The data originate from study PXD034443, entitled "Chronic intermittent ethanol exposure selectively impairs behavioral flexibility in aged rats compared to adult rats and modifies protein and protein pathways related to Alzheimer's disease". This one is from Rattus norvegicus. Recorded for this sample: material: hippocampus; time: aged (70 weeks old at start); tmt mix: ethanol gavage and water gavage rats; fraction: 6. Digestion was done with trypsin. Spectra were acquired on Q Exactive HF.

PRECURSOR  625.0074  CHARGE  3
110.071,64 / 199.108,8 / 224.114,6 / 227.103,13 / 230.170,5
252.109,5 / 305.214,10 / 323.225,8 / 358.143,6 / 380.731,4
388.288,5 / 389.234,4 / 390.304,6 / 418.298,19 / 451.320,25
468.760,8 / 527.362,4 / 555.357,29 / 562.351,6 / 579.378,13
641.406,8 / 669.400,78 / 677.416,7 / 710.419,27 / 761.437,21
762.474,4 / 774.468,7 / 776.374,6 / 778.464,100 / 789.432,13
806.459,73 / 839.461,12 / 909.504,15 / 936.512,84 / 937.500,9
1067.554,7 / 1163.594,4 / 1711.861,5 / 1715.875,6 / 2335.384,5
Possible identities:
1) (tmtpro)-IHNHMPEMQK(tmtpro) 0.99
PTMs: a TMTpro tag on the N-terminus and a TMTpro tag on K10 | Matched intensity: 88% | Backbone bonds with an ion: 9 of 9 | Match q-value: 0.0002 | Protein: OXA1L, mitochondrial inner membrane protein (Oxa1l, D3ZRH1) | Organism: Rattus norvegicus | Precursor neutral mass: 1872.000 Da
Ion assignments:
110.07  imm. H
199.11  int PE-CO
224.11  int HN-CO
227.10  int PE
252.11  int HN
305.21  intact tag
358.14  int MPE
390.30  a1
418.30  b1
451.32  y1
468.76  y5++
527.36  a2
555.36  b2
562.35  y2-NH3
579.38  y2
641.41  a3
669.40  b3
710.42  y3
778.46  a4
789.43  b4-NH3
806.46  b4
839.46  y4
909.50  a5
936.51  y5
937.50  b5
1067.55  y6
1163.59  b7